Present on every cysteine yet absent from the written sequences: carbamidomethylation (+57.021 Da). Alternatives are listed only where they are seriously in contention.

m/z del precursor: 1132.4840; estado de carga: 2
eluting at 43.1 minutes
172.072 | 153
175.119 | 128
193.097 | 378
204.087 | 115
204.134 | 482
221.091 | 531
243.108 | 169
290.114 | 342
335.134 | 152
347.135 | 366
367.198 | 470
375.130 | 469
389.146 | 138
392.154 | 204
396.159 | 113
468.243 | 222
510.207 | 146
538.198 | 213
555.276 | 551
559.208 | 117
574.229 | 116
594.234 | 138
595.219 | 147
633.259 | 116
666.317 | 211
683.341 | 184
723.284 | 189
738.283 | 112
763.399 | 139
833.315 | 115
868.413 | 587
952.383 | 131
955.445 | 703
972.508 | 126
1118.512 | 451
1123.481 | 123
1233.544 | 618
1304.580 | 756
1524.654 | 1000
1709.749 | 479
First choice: GNYGYGQGYADYSGQQSTYGK [99%]
PTMs: none
Molecular formula: C99H134N26O36
Monoisotopic mass: 2262.9454 Da
Intensity explained: 81%
Bonds covered: 15 of 20
Source protein: Heterogeneous nuclear ribonucleoprotein D-like (HNRNPDL, O14979)
Species: Homo sapiens
Precursor neutral mass: 2262.953 Da
Order taken from the database: G1-N2, G6-Q7, G8-Y9, G14-Q15, G20-K21
Peaks accounted for: 172.072 is b(2) | 193.097 is int YG-CO | 204.134 is y(2) | 221.091 is int YG | 243.108 is int GQG | 335.134 is b(3) | 367.198 is y(3) | 375.130 is b(4)-NH3 | 392.154 is b(4) | 468.243 is y(4) | 538.198 is b(5)-NH3 | 555.276 is y(5) | 594.234 is b(6)-H2O | 595.219 is b(6)-NH3 | 666.317 is y(6)-NH3 | 683.341 is y(6) | 723.284 is b(7)-NH3 | 868.413 is y(8) | 955.445 is y(9) | 1118.512 is y(10) | 1123.481 is prec-H2O^2+ | 1233.544 is y(11) | 1304.580 is y(12) | 1524.654 is y(14) | 1709.749 is y(16)

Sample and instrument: The sample analysed here came from Homo sapiens. Experimental condition: strain: HEK-293; material: cells; method: Q Exactive shotgun LC-MS/MS. Which fragmentation method? HCD.